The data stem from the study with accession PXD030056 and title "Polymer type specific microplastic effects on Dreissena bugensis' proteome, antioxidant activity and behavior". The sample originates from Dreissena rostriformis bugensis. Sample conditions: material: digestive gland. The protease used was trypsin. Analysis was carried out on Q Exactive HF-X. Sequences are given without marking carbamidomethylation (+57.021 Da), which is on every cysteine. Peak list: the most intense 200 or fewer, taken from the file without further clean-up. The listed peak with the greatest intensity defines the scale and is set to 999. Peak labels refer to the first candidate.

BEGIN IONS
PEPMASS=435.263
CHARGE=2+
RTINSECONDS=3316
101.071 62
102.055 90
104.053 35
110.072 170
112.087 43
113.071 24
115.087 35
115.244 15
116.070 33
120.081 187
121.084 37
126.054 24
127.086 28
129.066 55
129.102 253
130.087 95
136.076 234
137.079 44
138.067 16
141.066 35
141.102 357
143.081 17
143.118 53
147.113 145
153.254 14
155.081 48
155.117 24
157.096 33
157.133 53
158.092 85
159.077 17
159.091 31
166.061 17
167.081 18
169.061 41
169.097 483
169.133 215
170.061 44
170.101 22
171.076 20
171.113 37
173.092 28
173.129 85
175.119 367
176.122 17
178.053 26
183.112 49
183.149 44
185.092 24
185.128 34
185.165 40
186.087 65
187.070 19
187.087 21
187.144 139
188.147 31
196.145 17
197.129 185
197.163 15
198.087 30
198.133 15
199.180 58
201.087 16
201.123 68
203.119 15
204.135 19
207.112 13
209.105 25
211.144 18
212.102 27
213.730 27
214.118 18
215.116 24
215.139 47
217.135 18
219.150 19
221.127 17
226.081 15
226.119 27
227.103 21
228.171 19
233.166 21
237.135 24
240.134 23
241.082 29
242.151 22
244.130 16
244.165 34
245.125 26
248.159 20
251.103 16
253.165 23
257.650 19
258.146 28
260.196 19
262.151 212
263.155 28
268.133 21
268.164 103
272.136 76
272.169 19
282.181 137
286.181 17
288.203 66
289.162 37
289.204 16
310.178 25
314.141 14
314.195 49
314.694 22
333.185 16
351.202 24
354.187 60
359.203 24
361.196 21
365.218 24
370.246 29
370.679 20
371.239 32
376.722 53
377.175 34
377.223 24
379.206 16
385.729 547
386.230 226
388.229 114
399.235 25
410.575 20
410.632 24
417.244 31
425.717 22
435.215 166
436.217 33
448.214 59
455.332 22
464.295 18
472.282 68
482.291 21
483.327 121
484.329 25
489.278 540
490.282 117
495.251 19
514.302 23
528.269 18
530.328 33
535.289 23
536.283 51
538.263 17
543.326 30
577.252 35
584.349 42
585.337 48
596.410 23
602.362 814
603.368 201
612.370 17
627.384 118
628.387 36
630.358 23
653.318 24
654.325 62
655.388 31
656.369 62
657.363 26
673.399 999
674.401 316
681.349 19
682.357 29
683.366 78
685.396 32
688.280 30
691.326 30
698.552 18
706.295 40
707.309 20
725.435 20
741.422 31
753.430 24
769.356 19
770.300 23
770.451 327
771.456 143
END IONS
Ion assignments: 175.119 is y1 +R, 289.162 is y2 +N, 388.229 is y3 +V, 489.278 is y4 +T, 602.362 is y5 +L, 673.399 is y6 +A, 770.451 is y7 +P, 385.729 is y7²⁺, 197.129 is b2 +VP, 268.164 is b3 +A, 158.092 is y1-NH3, 272.136 is y2-NH3, 584.349 is y5-H2O, 585.337 is y5-NH3, 655.388 is y6-H2O, 656.369 is y6-NH3, 753.430 is y7-NH3, 376.722 is y7-H2O²⁺, 169.133 is a2, 141.102 is internal-PA-CO, 157.133 is internal-AL-CO, 169.097 is internal-PA, 173.129 is internal-TV-CO, 183.112 is internal-TV-H2O, 185.128 is internal-AL, 187.144 is internal-LT-CO, 201.123 is internal-TV, 214.118 is internal-VN, 215.139 is internal-LT, 282.181 is internal-PAL, 112.087 is imm. R-NH3, 170.101 is internal-PA iso1, 176.122 is y1 iso1, 188.147 is internal-LT-CO iso1, 198.133 is b2 iso1, 377.223 is y7-H2O²⁺ iso1, 386.230 is y7²⁺ iso1, 490.282 is y4 iso1, 603.368 is y5 iso1, 674.401 is y6 iso1, 771.456 is y7 iso1
Leading candidate: VPALTVNR, 0.99
Modifications: none; Chemical formula: C38H68N12O11; Calculated mass: 868.5131 Da; Observed mass: 868.511 Da; Order taken from the database: none